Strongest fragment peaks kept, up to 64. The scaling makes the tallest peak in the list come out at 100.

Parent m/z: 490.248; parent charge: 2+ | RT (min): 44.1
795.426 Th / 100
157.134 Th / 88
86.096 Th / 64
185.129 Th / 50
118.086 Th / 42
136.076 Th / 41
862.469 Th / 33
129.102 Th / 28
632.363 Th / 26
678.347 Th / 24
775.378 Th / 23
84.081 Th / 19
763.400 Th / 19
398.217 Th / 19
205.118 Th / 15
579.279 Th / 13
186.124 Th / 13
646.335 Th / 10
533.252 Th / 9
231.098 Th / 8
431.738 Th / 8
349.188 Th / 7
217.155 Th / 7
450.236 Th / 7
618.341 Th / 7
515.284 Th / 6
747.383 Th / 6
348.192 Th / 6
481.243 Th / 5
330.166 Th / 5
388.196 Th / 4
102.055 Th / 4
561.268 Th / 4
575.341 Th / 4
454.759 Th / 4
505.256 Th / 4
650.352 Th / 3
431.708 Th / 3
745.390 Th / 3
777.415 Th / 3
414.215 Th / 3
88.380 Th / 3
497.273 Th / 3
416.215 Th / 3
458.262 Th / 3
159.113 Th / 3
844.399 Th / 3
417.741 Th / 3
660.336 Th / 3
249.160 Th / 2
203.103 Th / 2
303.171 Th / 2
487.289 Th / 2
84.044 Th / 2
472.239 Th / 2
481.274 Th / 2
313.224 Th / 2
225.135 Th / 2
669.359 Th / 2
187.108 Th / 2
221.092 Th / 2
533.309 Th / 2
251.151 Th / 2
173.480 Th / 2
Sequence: RMSSALESV (prob. 95%)
Modifications: none; Chemical formula: C39H70N12O15S; Theoretical neutral mass: 978.4804 Da; Share of listed intensity explained: 26%; Cleavages seen: 4 of 8; Protein match: Cyclic AMP-dependent transcription factor ATF-3 (ATF3, P18847)
Ion assignments: immonium L/I 86.096; y1+ 118.086; b7+ 775.378; y2+ 205.118; b6+ 646.335; b5+ 533.252; a6+ 618.341; a7+ 747.383; precursor-H2O++ 481.243; LES internal 330.166; b7++ 388.196; immonium E 102.055; a5+ 505.256; b8++ 431.708; b8-H2O+ 844.399; immonium E-H2O 84.044; y2-H2O+ 187.108
Probably co-isolated: ALYGKTEVV, 2+, precursor 490.28. Ions: b2+ 185.129; y2+ 217.155; b3+ 348.192; b5+ 533.309; y5+ 575.341; y6+ 632.363; b7+ 763.400; y7+ 795.426; b8+ 862.469

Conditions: The sample was obtained from Homo sapiens. Conditions of this sample: run type: fraction series; strain: SK-N-MC expressing HLA-A*02:01; material: cells; health: Ewing sarcoma; treatment: interferon gamma; dose: 100 IU/mL; time: 24 h; extract: HLA class I peptides (bb7.2 immunoprecipitation); fraction: 5. Data were acquired on peptides that had not been treated with a protease. Instrument = Orbitrap Fusion; fragmentation = HCD.